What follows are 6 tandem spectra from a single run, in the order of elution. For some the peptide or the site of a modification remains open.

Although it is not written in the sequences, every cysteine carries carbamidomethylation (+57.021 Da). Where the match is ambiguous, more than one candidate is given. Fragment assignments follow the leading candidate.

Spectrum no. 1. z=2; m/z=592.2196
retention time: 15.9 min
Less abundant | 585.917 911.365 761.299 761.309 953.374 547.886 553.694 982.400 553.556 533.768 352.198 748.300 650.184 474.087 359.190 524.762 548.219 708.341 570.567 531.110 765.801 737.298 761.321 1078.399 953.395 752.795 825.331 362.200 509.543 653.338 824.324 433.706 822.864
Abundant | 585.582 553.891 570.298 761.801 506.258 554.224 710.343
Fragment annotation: y3+ = 362.200, b3+ = 474.087, y5+ = 506.258, b4+ = 531.110, y6+ = 653.338, y7+ = 710.343, y8+ = 953.374
Match: DDY(+79.97)GFSGSQK (near certain)
Mods: phosphorylation on Y3
Molecular formula: C47H67N12O22P
Monoisotopic mass: 1182.4230 Da
Measured neutral mass: 1182.425 Da

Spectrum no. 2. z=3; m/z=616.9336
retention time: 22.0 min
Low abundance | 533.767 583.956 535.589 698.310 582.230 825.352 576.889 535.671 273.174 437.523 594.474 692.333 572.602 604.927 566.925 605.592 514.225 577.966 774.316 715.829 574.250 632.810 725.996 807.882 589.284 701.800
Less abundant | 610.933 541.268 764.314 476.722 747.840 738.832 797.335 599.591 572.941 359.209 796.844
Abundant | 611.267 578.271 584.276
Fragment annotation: y7++ = 476.722, p-H3PO4+++ = 584.276, y9-NH3++ = 589.284, p-H2O+++ = 610.933, p-NH3+++ = 611.267, b12-H2O++ = 764.314
Match: EKT(+79.97)ESELKFEEDER (long shot) / EKTES(+79.97)ELKFEEDER (long shot)
The site of the modification is ambiguous.
Measured neutral mass: 1847.779 Da

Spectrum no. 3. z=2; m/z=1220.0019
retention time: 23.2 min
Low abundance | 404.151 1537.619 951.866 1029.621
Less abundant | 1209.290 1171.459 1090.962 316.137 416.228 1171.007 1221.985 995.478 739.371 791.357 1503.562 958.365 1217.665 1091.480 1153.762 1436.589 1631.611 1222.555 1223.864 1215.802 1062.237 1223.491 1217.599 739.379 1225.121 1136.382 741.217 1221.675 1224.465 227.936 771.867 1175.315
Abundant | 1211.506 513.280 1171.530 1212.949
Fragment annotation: y4+ = 416.228, y5+ = 513.280, y7+ = 739.371, b8+ = 791.357, y22++ = 1090.962, p-H3PO4++ = 1171.007, p-NH3++ = 1211.506, y14+ = 1436.589, y16-NH3+ = 1631.611
Match: EEGPPPPSPDGASS(+79.97)DAEPEPPSGR (toss-up) / EEGPPPPSPDGAS(+79.97)SDAEPEPPSGR (long shot)
The site of the modification is ambiguous.
Measured neutral mass: 2437.989 Da

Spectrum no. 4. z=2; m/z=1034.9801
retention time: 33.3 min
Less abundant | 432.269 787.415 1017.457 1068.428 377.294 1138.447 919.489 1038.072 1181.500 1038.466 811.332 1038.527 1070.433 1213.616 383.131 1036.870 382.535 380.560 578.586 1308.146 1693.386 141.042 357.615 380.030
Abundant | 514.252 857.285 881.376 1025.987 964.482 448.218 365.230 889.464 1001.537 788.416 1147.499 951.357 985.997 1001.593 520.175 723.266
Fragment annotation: y3+ = 432.269, b5+ = 514.252, y6+ = 787.415, p-H3PO4++ = 985.997, y8+ = 1001.537, p-H2O++ = 1025.987, b9+ = 1068.428, b10+ = 1181.500, y10+ = 1213.616
Match: AALEEVY(+79.97)PDLTPEETRR (very likely)
Mods: phosphorylation on Y7
Molecular formula: C86H138N23O34P
Monoisotopic mass: 2067.9514 Da
Measured neutral mass: 2067.946 Da

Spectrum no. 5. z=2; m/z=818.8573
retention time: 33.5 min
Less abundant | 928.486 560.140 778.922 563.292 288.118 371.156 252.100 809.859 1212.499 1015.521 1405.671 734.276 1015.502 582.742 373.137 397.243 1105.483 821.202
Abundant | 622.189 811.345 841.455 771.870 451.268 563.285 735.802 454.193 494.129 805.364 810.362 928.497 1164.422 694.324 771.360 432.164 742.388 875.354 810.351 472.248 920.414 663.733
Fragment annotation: y3+ = 451.268, b3+ = 494.129, y9-H2O++ = 563.285, b4+ = 622.189, y5+ = 742.388, y6+ = 841.455, y7+ = 928.486, y8+ = 1015.521
Match: SYY(+79.97)QSSVQYLYR (likely) / SY(+79.97)YQSSVQYLYR (long shot)
The site of the modification is ambiguous.
Measured neutral mass: 1635.700 Da

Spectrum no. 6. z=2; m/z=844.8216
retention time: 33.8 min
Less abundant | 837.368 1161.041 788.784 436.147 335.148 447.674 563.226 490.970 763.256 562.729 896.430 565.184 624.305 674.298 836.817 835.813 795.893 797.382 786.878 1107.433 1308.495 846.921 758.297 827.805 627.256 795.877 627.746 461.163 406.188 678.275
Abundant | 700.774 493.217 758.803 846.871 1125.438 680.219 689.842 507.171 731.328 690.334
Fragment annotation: y2+ = 335.148, y3+ = 406.188, b3+ = 436.147, y4+ = 493.217, int DFED = 507.171, y9++ = 562.729, y9++ iso1 = 563.226, y10++ = 627.256, b5+ = 680.219, y11++ = 700.774, y6+ = 731.328, y12++ = 758.297, p-H2O++ = 835.813, y9-NH3+ = 1107.433
Match: (+42.01)-MDFEDDYTHSACR (near certain)
Mods: acetylation on the N-terminus
Molecular formula: C69H97N19O27S2
Monoisotopic mass: 1687.6243 Da
Measured neutral mass: 1687.629 Da

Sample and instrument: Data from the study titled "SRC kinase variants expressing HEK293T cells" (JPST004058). Taxon: Homo sapiens. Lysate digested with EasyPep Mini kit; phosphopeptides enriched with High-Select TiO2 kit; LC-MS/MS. The sample: strain: HEK293T; material: cell lysate; extract: TiO2 phosphopeptide enrichment. Digestion protease: trypsin.